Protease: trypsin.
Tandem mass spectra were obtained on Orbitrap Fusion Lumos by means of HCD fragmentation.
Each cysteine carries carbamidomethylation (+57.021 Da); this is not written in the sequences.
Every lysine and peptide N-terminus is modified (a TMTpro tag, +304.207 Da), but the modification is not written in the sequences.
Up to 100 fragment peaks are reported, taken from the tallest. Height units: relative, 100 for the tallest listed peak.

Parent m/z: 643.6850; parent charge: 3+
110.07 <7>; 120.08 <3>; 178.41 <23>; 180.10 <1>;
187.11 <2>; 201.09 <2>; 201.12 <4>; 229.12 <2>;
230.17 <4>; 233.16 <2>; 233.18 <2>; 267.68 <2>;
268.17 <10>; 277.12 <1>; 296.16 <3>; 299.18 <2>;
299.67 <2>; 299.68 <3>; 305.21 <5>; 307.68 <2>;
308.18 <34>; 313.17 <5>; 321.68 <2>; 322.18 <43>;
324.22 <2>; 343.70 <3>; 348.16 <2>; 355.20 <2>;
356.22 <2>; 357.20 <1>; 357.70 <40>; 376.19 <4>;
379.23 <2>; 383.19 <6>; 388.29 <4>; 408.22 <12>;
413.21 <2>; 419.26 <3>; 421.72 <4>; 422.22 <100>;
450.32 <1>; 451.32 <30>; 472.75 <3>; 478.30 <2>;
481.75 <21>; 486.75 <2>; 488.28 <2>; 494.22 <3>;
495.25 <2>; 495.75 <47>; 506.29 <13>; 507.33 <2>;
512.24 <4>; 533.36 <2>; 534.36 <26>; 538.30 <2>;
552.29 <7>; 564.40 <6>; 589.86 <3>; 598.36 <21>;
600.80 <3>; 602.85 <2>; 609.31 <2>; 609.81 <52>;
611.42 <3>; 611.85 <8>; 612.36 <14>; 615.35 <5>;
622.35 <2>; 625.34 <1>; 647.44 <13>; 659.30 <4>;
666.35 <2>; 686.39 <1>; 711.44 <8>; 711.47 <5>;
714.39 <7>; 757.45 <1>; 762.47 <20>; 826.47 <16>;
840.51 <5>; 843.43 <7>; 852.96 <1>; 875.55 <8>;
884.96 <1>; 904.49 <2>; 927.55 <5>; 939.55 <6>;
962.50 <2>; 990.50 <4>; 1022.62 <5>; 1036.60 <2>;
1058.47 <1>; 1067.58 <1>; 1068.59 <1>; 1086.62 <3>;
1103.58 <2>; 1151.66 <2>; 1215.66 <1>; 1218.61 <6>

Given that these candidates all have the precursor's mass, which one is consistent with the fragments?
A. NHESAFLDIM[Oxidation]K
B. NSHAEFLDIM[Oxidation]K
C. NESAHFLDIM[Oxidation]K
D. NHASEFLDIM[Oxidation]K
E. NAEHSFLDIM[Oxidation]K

Answer: B

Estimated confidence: 0.99
Fragment matches:
ion	m/z
y1	451.32
y2	598.36
y2 2+	299.68
y3	711.44
y3 2+	356.22
y4	826.47
y5	939.55
y6	1086.62
y7	1215.66
b1	419.26
b2	506.29
b3 2+	322.18
b4	714.39
b4 2+	357.70
b5	843.43
b5 2+	422.22
b6	990.50
b6 2+	495.75
b7	1103.58
b7 2+	552.29
b8	1218.61
b8 2+	609.81
b9 2+	666.35
y2-CH4SO	534.36
y2-CH4SO 2+	267.68
y3-CH4SO	647.44
y3-CH4SO 2+	324.22
y4-CH4SO	762.47
y5-CH4SO	875.55
y6-CH4SO	1022.62
y7-CH4SO	1151.66
b2-H2O	488.28
b3-H2O	625.34
b3-H2O 2+	313.17
b5-H2O 2+	413.21
b6-H2O 2+	486.75
b8-H2O 2+	600.80
a2	478.30
a3	615.35
a4	686.39
a6	962.50
parent-CH4SO 3+	622.35
internal AE	201.09
internal LD-CO	201.12
internal LD	229.12
internal EF	277.12
internal AEF	348.16
internal FLD	376.19
immonium H	110.07
immonium F	120.08
intact tag	305.21